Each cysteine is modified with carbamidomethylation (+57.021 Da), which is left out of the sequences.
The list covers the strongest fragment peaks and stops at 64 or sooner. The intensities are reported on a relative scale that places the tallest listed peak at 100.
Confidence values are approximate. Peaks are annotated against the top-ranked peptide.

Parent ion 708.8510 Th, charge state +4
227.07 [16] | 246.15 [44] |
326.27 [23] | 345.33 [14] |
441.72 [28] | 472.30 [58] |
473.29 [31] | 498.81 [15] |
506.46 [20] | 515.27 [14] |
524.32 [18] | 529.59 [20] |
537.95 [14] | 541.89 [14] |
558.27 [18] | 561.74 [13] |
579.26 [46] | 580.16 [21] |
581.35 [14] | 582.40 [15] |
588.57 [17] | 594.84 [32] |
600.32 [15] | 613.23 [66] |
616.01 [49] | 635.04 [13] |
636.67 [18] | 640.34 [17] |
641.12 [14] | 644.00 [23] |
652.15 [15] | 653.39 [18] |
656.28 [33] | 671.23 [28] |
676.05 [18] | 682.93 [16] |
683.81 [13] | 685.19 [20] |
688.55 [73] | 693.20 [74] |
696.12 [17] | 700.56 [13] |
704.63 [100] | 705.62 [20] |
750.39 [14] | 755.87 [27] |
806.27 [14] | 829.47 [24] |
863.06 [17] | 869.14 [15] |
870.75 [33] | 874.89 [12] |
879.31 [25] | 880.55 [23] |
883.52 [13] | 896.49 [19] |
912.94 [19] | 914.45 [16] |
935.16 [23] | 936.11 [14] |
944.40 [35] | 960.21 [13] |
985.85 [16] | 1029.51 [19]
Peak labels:
- 246.15: y2 +VK
- 472.30: y4 +PE
- 600.32: y5 +K
- 914.45: y8 +EGK
- 1029.51: y9 +D
- 579.26: y10^2+ +K
- 636.67: y11^2+ +N
- 700.56: y12^2+ +Q
- 879.31: y15^2+ +TEQ
- 944.40: y16^2+ +E
- 671.23: b5
- 960.21: b15^2+
- 524.32: b4-18
- 653.39: b10^2+ or b5-18
- 896.49: y8-18 or b22^3+
- 704.63: prec-18^4+
Possible sequences: {"RKQEEQM(ox)ETEQQNKDEGKKPEVK": "99%"}
Modified residues: oxidation on M7 | Precursor mass error: +1.0 ppm | Matched intensity: 31% | Source protein: PC4 and SFRS1-interacting protein (PSIP1, O75475) | Position in protein: 316-338 | Organism: Homo sapiens | Order taken from the database: R1-E5, Q6-M7, T9-Q11, E16-K18, P20-E21, V22-K23

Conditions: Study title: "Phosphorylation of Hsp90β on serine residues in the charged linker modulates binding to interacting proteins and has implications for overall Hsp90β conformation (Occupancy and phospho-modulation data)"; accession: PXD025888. The sample is from Homo sapiens. Spectrometer: Orbitrap Fusion. Low-resolution MS/MS; allow 0.5 m/z on fragment masses.